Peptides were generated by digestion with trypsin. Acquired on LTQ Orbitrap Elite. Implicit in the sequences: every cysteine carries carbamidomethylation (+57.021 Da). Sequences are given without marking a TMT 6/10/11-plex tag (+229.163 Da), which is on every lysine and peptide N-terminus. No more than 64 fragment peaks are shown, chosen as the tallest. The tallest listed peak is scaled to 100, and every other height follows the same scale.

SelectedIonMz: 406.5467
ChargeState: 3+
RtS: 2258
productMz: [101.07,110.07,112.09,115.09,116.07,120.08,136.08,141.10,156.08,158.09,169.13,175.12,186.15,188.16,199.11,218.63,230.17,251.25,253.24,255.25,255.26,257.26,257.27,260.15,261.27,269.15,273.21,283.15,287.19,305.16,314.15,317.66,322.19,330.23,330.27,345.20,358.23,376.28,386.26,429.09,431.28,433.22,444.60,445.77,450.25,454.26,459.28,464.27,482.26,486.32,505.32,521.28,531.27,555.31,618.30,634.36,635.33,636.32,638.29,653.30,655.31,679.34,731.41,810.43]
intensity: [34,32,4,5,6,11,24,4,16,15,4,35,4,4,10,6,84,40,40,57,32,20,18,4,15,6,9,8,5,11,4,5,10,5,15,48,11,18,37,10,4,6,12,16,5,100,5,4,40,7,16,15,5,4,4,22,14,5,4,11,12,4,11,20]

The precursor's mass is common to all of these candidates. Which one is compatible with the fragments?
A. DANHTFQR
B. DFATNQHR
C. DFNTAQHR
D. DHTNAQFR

D, that is, DHTNAQFR. A count of matched b and y ions gives 3 for A, 2 for B, 2 for C and 7 for D.

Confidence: confident
Peak identities: a2 = 454.26, whole tag = 230.17, b1 = 345.20, b2 = 482.26, y1 = 175.12, imm(Q) = 101.07, imm(H) = 110.07, y4 = 521.28, y1-NH3 = 158.09, y5 = 635.33, imm(F) = 120.08, y2-NH3 = 305.16, y2 = 322.19, b3-H2O++ = 283.15, y3-NH3 = 433.22, y3 = 450.25, y5-NH3 = 618.30, b4-H2O = 679.34, imm(R-NH3) = 112.09, internal-NAQ = 314.15, a3 = 555.31